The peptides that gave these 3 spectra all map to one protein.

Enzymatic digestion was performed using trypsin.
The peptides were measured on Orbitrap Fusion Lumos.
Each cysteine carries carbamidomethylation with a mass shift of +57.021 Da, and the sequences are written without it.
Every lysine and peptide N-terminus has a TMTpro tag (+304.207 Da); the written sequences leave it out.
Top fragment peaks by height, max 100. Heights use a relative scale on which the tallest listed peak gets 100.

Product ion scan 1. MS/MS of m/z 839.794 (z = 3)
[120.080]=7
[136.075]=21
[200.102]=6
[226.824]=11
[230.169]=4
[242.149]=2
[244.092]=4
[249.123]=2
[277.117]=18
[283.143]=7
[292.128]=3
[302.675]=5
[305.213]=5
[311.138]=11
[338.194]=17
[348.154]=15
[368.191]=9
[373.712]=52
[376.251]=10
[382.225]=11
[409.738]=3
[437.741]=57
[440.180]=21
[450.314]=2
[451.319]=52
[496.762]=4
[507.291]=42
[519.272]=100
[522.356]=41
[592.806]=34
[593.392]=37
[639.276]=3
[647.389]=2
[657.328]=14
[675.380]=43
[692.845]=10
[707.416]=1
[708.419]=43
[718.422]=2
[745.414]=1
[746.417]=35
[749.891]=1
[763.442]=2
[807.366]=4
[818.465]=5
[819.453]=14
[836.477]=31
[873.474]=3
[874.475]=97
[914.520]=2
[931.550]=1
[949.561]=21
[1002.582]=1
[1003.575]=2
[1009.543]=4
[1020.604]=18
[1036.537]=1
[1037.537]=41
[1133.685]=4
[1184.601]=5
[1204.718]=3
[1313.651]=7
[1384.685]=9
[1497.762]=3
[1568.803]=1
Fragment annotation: 451.319: y1 +K; 522.356: y2 +A; 593.392: y3 +A; 708.419: y4 +D; 836.477: y5 +Q; 949.561: y6 +L; 1020.604: y7 +A; 1133.685: y8 +I; 1204.718: y9 +A; 376.251: b1 +A; 507.291: b2 +M; 675.380: b4 +PA; 746.417: b5 +A; 874.475: b6 +Q; 1037.537: b7 +Y; 1184.601: b8 +F; 1313.651: b9 +E; 1384.685: b10 +A; 1497.762: b11 +I; 1568.803: b12 +A; 818.465: y5-H2O; 819.453: y5-NH3; 409.738: y5-H2O++; 931.550: y6-H2O; 1002.582: y7-H2O; 1003.575: y7-NH3; 647.389: a4; 718.422: a5; 1009.543: a7; 200.102: int AQ; 242.149: int LQ; 244.092: int QD; 249.123: int FE-CO; 277.117: int FE; 283.143: int YF-CO; 292.128: int QY; 311.138: int YF; 348.154: int FEA; 368.191: int PAAQ; 440.180: int YFE; 120.080: imm. F; 136.075: imm. Y; 305.213: intact tag
Putative IDs:
  AMPAAQYFEAIALQDAAK, 99%

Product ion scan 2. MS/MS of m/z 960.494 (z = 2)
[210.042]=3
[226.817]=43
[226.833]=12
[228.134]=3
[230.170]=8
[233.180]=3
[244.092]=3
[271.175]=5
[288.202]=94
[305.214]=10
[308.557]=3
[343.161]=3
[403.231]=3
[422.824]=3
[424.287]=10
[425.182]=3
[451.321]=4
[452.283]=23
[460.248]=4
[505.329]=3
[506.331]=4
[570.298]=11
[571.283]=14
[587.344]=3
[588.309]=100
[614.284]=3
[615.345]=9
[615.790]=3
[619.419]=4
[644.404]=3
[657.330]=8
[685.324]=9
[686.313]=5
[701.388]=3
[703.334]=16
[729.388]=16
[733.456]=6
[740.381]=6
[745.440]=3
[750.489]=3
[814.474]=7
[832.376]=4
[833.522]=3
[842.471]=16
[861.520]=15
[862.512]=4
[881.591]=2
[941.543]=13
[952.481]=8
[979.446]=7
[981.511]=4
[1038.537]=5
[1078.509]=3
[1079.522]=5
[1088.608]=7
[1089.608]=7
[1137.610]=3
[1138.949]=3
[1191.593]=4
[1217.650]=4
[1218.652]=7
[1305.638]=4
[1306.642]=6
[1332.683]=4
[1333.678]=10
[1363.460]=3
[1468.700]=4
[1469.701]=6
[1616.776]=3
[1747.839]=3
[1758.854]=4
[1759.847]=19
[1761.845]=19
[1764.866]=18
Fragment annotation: 288.202: y2 +LR; 403.231: y3 +D; 460.248: y4 +G; 588.309: y5 +Q; 703.334: y6 +N[+0.9840]; 832.376: y7 +E; 979.446: y8 +F; 1078.509: y9 +V; 1191.593: y10 +L; 1305.638: y11 +N; 1468.700: y12 +Y; 452.283: b1 +F; 615.345: b2 +Y; 729.388: b3 +N; 842.471: b4 +L; 941.543: b5 +V; 1088.608: b6 +F; 1217.650: b7 +E; 1332.683: b8 +N[+0.9840]; 271.175: y2-NH3; 570.298: y5-H2O; 571.283: y5-NH3; 685.324: y6-H2O; 686.313: y6-NH3; 343.161: y6-H2O++; 424.287: a1; 587.344: a2; 701.388: a3; 814.474: a4; 228.134: int NL; 244.092: int N[+0.9840]Q; 305.214: intact tag; 1089.608: b6 isotope; 1469.701: y12 isotope
Putative IDs:
  FYNLVFEN[+0.9840]QGDLR, 99%

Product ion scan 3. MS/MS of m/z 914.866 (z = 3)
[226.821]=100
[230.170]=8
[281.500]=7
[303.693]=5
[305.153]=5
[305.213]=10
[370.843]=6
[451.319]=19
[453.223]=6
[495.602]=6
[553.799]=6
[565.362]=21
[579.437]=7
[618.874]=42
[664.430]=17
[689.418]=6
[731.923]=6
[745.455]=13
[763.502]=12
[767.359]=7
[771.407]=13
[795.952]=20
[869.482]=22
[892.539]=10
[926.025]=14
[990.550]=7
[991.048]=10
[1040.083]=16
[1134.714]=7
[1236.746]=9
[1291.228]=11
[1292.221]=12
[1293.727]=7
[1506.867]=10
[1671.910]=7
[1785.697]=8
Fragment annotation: 451.319: y1 +K; 565.362: y2 +N; 664.430: y3 +V; 763.502: y4 +V; 892.539: y5 +E; 1506.867: y10; 689.418: b4; 1236.746: b6 +KD; 618.874: b6++; 731.923: b8++ +PE; 795.952: b9++ +Q; 869.482: b10++ +F; 926.025: b11++ +I; 990.550: b12++ +E; 1040.083: b13++ +V; 305.213: intact tag; 991.048: b12++ isotope
Putative IDs:
  AAIEKDPEQFIEVVNK, 99%

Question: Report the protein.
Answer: Disulfide interchange protein (Bd0789, Q6MPQ8).

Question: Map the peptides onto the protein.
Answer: AAIEKDPEQFIEVVNK (39-54), AMPAAQYFEAIALQDAAK (147-164), FYNLVFENQGDLR (168-180).

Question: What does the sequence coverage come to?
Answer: They cover 18% of the protein, 47 of its 260 residues.